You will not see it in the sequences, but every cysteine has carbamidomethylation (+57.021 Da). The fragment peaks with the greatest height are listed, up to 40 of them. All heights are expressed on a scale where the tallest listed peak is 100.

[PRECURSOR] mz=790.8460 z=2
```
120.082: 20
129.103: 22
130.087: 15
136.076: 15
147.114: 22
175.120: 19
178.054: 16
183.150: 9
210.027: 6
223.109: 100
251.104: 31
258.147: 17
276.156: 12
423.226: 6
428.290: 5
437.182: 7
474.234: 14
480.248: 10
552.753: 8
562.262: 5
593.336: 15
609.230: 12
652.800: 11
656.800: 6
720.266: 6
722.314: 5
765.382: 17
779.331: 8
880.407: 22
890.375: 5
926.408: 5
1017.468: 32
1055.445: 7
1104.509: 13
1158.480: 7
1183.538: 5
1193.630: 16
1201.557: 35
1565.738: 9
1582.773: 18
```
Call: SYEPSHDGDLGFEK
How sure: confident
Other possibilities: -
Modified residues: none
Precursor error: -1.0 ppm
Intensity explained: 73%
Backbone bonds with an ion: 12 of 13
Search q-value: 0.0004
Protein: Tyrosine-protein kinase Lck (LCK, P06239)
Organism: Homo sapiens
Observed mass: 1579.677 Da
Peak assignments:
147.114: y1
276.156: y2
423.226: y3
480.248: y4
593.336: y5
765.382: y7
880.407: y8
1017.468: y9
1104.509: y10
552.753: y10 2+
1201.557: y11
251.104: b2
437.182: b8 2+
1158.480: b11
129.103: y1-H2O
130.087: y1-NH3
258.147: y2-H2O
1183.538: y11-H2O
656.800: y12-H2O 2+
223.109: a2
609.230: int(PSHDGD)
120.082: immonium F
136.076: immonium Y

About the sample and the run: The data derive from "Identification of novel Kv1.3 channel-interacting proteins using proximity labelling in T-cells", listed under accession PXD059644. Sample species: Homo sapiens. The sample: strain: Jurkat clone E6-1; material: cells; medium: RPMI-1640 with 10% FBS. Protease used: trypsin. Spectra from Q Exactive. Fragments with a clear isotope pattern were recalculated as singly charged ions.